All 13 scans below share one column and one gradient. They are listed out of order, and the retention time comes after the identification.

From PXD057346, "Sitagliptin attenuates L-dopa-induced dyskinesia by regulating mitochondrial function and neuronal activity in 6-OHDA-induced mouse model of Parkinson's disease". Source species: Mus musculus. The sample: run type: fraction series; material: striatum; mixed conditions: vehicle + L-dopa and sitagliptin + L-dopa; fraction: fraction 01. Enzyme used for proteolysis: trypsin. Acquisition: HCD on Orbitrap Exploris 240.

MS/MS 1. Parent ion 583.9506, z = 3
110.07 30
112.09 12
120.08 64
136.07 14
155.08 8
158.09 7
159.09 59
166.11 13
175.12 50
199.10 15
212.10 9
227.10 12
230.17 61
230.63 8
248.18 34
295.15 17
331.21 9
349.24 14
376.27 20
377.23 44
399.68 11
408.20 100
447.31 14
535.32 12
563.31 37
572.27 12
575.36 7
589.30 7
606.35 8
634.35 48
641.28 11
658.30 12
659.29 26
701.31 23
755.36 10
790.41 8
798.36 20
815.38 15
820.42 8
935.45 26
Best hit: [TMT6plex]-FWAWDPEEERR
Chance of being right: 0.99
Ions assigned: {"175.12": "y1", "331.21": "y2", "166.11": "y2++", "230.63": "y3++", "589.30": "y4", "295.15": "y4++", "815.38": "y6", "408.20": "y6++", "377.23": "b1", "563.31": "b2", "634.35": "b3", "820.42": "b4", "935.45": "b5", "158.09": "y1-NH3", "572.27": "y4-NH3", "701.31": "y5-NH3", "798.36": "y6-NH3", "399.68": "y6-NH3++", "349.24": "a1", "535.32": "a2", "606.35": "a3", "199.10": "internal-PE-CO", "227.10": "internal-PE", "641.28": "internal-PEEER", "112.09": "R-NH3 immonium", "120.08": "F immonium", "159.09": "W immonium", "230.17": "tag ion"}
tR = 69.5 min

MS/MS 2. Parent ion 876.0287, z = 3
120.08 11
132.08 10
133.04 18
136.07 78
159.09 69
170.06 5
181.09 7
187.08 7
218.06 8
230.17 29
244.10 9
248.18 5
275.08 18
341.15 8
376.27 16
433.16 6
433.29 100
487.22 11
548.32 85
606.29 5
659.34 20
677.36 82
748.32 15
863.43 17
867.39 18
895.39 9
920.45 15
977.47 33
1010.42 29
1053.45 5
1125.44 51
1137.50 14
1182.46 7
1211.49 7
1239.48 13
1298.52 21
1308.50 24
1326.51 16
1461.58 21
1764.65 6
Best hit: [Acetyl]-SSGGRFNFDDGGSYC[Carbamidomethyl]GGWEDGK[TMT6plex]
Chance of being right: 0.99
Ions assigned: {"376.27": "y1", "433.29": "y2", "548.32": "y3", "677.36": "y4", "863.43": "y5", "920.45": "y6", "977.47": "y7", "1137.50": "y8", "487.22": "b5", "748.32": "b7", "895.39": "b8", "1010.42": "b9", "1125.44": "b10", "1182.46": "b11", "1239.48": "b12", "1326.51": "b13", "659.34": "y4-H2O", "1308.50": "b13-H2O", "867.39": "a8", "1211.49": "a12", "1298.52": "a13", "218.06": "internal-C[Carbamidomethyl]G", "244.10": "internal-GW", "275.08": "internal-C[Carbamidomethyl]GG", "120.08": "F immonium", "133.04": "C(cam) immonium", "136.07": "Y immonium", "159.09": "W immonium", "230.17": "tag ion"}
tR = 70.8 min

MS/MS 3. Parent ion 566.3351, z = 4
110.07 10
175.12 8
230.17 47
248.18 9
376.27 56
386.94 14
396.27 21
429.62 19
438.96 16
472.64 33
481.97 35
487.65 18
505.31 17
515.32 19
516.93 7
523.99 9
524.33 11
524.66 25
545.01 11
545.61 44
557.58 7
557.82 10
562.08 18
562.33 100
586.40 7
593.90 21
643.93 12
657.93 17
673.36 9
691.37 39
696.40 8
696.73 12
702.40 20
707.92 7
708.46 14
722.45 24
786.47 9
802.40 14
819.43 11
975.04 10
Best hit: [TMT6plex]-K[TMT6plex]K[TMT6plex]LEQEQEGEK[TMT6plex]
Chance of being right: 0.99
Ions assigned: {"376.27": "y1", "505.31": "y2", "562.33": "y3", "691.37": "y4", "819.43": "y5", "593.90": "b4++", "396.27": "b4+++", "657.93": "b5++", "438.96": "b5+++", "722.45": "b6++", "481.97": "b6+++", "786.47": "b7++", "524.66": "b7+++", "673.36": "y4-H2O", "802.40": "y5-NH3", "562.08": "precursor-NH3++++", "230.17": "tag ion"}
tR = 26.2 min

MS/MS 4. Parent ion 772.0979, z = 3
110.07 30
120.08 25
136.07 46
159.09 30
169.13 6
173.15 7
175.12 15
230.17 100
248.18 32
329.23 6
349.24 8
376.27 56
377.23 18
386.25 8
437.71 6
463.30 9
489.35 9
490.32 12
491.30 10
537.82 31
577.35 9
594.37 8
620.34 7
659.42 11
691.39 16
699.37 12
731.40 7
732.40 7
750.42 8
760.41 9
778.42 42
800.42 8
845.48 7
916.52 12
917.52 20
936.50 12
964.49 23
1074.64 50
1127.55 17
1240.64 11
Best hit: [TMT6plex]-FLSNSWYIPK[TMT6plex]EDK[TMT6plex]
Chance of being right: 0.99
Ions assigned: {"376.27": "y1", "491.30": "y2", "620.34": "y3", "1074.64": "y5", "537.82": "y5++", "594.37": "y6++", "377.23": "b1", "490.32": "b2", "577.35": "b3", "691.39": "b4", "778.42": "b5", "964.49": "b6", "1127.55": "b7", "1240.64": "b8", "760.41": "b5-H2O", "349.24": "a1", "750.42": "a5", "936.50": "a6", "699.37": "internal-PK[TMT6plex]ED", "120.08": "F immonium", "136.07": "Y immonium", "159.09": "W immonium", "230.17": "tag ion"}
tR = 80.5 min

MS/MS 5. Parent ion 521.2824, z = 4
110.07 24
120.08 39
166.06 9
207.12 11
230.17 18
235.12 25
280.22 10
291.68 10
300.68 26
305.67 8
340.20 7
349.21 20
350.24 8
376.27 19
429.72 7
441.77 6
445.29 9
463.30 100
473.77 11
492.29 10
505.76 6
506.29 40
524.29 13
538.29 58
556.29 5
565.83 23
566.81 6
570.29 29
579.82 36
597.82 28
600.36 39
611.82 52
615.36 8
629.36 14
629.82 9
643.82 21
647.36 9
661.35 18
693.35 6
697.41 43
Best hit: [TMT6plex]-K[TMT6plex]M[Oxidation]M[Oxidation]EEFVPHSK[TMT6plex]
Chance of being right: 0.99
Ions assigned: {"376.27": "y1", "463.30": "y2", "600.36": "y3", "300.68": "y3++", "697.41": "y4", "349.21": "y4++", "505.76": "b4++", "570.29": "b5++", "643.82": "b6++", "693.35": "b7++", "445.29": "y2-H2O", "291.68": "y3-H2O++", "340.20": "y4-H2O++", "207.12": "internal-PH-CO", "235.12": "internal-PH", "110.07": "H immonium", "120.08": "F immonium", "230.17": "tag ion"}
tR = 30.7 min

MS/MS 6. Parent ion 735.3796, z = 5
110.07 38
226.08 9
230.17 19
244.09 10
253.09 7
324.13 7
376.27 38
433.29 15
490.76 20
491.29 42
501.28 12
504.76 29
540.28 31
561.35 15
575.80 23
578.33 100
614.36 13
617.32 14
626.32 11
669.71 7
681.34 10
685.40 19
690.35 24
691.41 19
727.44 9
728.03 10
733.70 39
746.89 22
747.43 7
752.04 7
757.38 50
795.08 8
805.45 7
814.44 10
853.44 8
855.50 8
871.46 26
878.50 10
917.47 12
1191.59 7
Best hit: [TMT6plex]-NLIDEGHAATQLVNQLHDAIIENENLSDK[TMT6plex]
Chance of being right: 0.99
Ions assigned: {"376.27": "y1", "491.29": "y2", "578.33": "y3", "691.41": "y4", "805.45": "y5", "685.40": "b4", "814.44": "b5", "871.46": "b6", "504.76": "b7++", "540.28": "b8++", "575.80": "b9++", "626.32": "b10++", "690.35": "b11++", "746.89": "b12++", "853.44": "b14++", "917.47": "b15++", "733.70": "b18+++", "757.38": "b19+++", "795.08": "b20+++", "617.32": "b10-H2O++", "681.34": "b11-H2O++", "226.08": "internal-EN-H2O", "244.09": "internal-EN", "253.09": "internal-HD", "324.13": "internal-EGH", "110.07": "H immonium", "230.17": "tag ion"}
tR = 101.5 min

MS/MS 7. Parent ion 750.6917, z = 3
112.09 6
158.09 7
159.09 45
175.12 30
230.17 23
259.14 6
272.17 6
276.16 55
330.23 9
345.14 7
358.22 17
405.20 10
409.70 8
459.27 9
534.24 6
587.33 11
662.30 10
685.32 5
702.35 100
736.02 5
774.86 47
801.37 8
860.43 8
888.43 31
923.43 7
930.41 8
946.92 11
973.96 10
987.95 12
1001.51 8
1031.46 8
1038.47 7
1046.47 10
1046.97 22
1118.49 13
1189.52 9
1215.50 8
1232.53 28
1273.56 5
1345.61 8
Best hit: [TMT6plex]-QTQDWINSTERQEETR
Chance of being right: 0.99
Ions assigned: {"175.12": "y1", "276.16": "y2", "405.20": "y3", "534.24": "y4", "662.30": "y5", "409.70": "y6++", "774.86": "y12++", "946.92": "y15++", "358.22": "b1", "459.27": "b2", "587.33": "b3", "702.35": "b4", "888.43": "b5", "1001.51": "b6", "923.43": "b13++", "987.95": "b14++", "158.09": "y1-NH3", "259.14": "y2-NH3", "801.37": "y6-NH3", "930.41": "y7-NH3", "1031.46": "y8-NH3", "1118.49": "y9-NH3", "1232.53": "y10-NH3", "1345.61": "y11-NH3", "685.32": "b4-NH3", "330.23": "a1", "860.43": "a5", "345.14": "internal-TQD", "112.09": "R-NH3 immonium", "159.09": "W immonium", "230.17": "tag ion"}
tR = 37.9 min

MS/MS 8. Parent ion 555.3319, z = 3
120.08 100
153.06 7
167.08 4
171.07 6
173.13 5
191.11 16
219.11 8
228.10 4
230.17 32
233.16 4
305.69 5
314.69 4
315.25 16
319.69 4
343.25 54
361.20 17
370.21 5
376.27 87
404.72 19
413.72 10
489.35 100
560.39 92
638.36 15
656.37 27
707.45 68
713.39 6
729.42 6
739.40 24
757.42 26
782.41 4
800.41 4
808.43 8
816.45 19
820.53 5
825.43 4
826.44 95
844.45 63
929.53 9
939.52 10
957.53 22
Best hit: [TMT6plex]-LPDTTSIFALK[TMT6plex]
Chance of being right: 0.99
Ions assigned: {"376.27": "y1", "489.35": "y2", "560.39": "y3", "707.45": "y4", "820.53": "y5", "343.25": "b1", "656.37": "b4", "757.42": "b5", "844.45": "b6", "957.53": "b7", "638.36": "b4-H2O", "739.40": "b5-H2O", "826.44": "b6-H2O", "939.52": "b7-H2O", "315.25": "a1", "729.42": "a5", "816.45": "a6", "929.53": "a7", "191.11": "internal-FA-CO", "219.11": "internal-FA", "120.08": "F immonium", "230.17": "tag ion"}
tR = 97.9 min

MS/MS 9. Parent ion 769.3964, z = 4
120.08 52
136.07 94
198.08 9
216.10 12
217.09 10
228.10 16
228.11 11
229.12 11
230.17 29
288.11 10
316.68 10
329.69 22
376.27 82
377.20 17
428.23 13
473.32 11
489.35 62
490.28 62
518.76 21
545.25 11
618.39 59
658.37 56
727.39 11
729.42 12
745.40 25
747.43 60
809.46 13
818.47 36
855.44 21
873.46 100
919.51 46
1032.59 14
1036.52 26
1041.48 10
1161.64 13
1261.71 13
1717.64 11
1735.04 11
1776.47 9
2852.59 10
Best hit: [TMT6plex]-M[Oxidation]IPASQYFSAGETSVVELTAEELK[TMT6plex]
Chance of being right: 0.99
Ions assigned: {"376.27": "y1", "489.35": "y2", "618.39": "y3", "747.43": "y4", "818.47": "y5", "919.51": "y6", "1032.59": "y7", "1161.64": "y8", "377.20": "b1", "490.28": "b2", "658.37": "b4", "745.40": "b5", "873.46": "b6", "1036.52": "b7", "729.42": "y4-H2O", "727.39": "b5-H2O", "809.46": "b6-CH4SO", "855.44": "b6-H2O", "198.08": "internal-SQ-H2O", "216.10": "internal-SQ", "229.12": "internal-VE", "288.11": "internal-GET", "120.08": "F immonium", "136.07": "Y immonium", "230.17": "tag ion"}
tR = 111.0 min

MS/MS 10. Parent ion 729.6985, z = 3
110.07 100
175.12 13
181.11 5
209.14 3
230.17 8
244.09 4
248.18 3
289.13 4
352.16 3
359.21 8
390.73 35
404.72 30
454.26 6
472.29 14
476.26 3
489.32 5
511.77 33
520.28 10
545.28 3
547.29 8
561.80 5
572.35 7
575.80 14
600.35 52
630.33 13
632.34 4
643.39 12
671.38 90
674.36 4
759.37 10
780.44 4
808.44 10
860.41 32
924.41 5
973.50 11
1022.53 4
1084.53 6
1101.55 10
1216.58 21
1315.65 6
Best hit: [TMT6plex]-ELQAHVDQITEM[Oxidation]AAVMR
Chance of being right: 0.99
Ions assigned: {"175.12": "y1", "476.26": "y4", "547.29": "y5", "924.41": "y8", "359.21": "b1", "472.29": "b2", "600.35": "b3", "671.38": "b4", "808.44": "b5", "404.72": "b5++", "454.26": "b6++", "1022.53": "b7", "511.77": "b7++", "575.80": "b8++", "632.34": "b9++", "289.13": "y2-NH3", "630.33": "y6-CH4SO", "759.37": "y7-CH4SO", "860.41": "y8-CH4SO", "973.50": "y9-CH4SO", "1101.55": "y10-CH4SO", "1216.58": "y11-CH4SO", "1315.65": "y12-CH4SO", "572.35": "a3", "643.39": "a4", "780.44": "a5", "244.09": "internal-DQ", "352.16": "internal-HVD", "110.07": "H immonium", "230.17": "tag ion"}
tR = 62.0 min

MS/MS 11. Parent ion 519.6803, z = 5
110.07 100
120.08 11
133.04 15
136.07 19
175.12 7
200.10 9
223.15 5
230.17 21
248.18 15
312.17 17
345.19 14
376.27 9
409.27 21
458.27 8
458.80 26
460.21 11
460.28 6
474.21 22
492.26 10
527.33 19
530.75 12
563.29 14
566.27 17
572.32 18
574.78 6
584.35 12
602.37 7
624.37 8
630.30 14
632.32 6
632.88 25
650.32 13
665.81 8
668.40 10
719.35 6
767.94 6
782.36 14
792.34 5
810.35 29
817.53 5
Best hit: [TMT6plex]-DFASC[Carbamidomethyl]HLAQAPNHVVVSRK[TMT6plex]
Chance of being right: 0.99
Ions assigned: {"376.27": "y1", "817.53": "y5", "409.27": "y5++", "458.80": "y6++", "527.33": "y7++", "584.35": "y8++", "632.88": "y9++", "668.40": "y10++", "767.94": "y12++", "345.19": "b1", "492.26": "b2", "563.29": "b3", "650.32": "b4", "810.35": "b5", "474.21": "b6++", "530.75": "b7++", "566.27": "b8++", "630.30": "b9++", "665.81": "b10++", "602.37": "y3-NH3", "624.37": "y9-NH3++", "632.32": "b4-H2O", "792.34": "b5-H2O", "782.36": "a5", "200.10": "internal-AQ", "110.07": "H immonium", "120.08": "F immonium", "133.04": "C(cam) immonium", "230.17": "tag ion"}
tR = 38.1 min

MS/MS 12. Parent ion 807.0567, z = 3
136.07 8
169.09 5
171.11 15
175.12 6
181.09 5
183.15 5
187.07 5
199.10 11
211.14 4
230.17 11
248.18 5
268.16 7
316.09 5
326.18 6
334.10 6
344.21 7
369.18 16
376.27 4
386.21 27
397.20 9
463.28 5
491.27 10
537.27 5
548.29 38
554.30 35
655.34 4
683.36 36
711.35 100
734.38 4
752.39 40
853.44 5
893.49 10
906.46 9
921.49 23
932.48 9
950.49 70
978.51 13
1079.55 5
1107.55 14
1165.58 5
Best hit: [TMT6plex]-NFGYPLGEM[Oxidation]SQPTPTPAPGGR
Chance of being right: 0.99
Ions assigned: {"175.12": "y1", "386.21": "y4", "554.30": "y6", "655.34": "y7", "752.39": "y8", "853.44": "y9", "950.49": "y10", "1165.58": "y12", "344.21": "b1", "491.27": "b2", "548.29": "b3", "711.35": "b4", "921.49": "b6", "978.51": "b7", "1107.55": "b8", "369.18": "y4-NH3", "537.27": "y6-NH3", "734.38": "y8-H2O", "932.48": "y10-H2O", "463.28": "a2", "683.36": "a4", "893.49": "a6", "1079.55": "a8", "169.09": "internal-PA", "171.11": "internal-LG", "181.09": "internal-PT-H2O", "183.15": "internal-PL-CO", "187.07": "internal-GE", "199.10": "internal-PT", "211.14": "internal-PL", "268.16": "internal-PLG", "316.09": "internal-GEM[Oxidation]-H2O", "334.10": "internal-GEM[Oxidation]", "397.20": "internal-PLGE", "136.07": "Y immonium", "230.17": "tag ion"}
tR = 66.5 min

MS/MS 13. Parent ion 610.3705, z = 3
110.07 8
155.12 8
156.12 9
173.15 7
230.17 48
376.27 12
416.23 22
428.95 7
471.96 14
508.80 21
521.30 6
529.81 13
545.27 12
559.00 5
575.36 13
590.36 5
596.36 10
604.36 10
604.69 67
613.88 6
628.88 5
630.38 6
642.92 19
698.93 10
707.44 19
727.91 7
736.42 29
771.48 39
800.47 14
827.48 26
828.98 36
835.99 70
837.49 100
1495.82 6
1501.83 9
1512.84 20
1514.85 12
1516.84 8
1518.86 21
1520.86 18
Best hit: [TMT6plex]-ADEK[TMT6plex]RPVAQK[TMT6plex]
Chance of being right: 0.99
Ions assigned: {"376.27": "y1", "575.36": "y3", "771.48": "y5", "642.92": "y7++", "428.95": "y7+++", "707.44": "y8++", "471.96": "y8+++", "416.23": "b2", "545.27": "b3", "529.81": "b5++", "698.93": "y8-NH3++", "521.30": "b5-NH3++", "604.36": "precursor-H2O+++", "604.69": "precursor-NH3+++", "230.17": "tag ion"}
tR = 22.5 min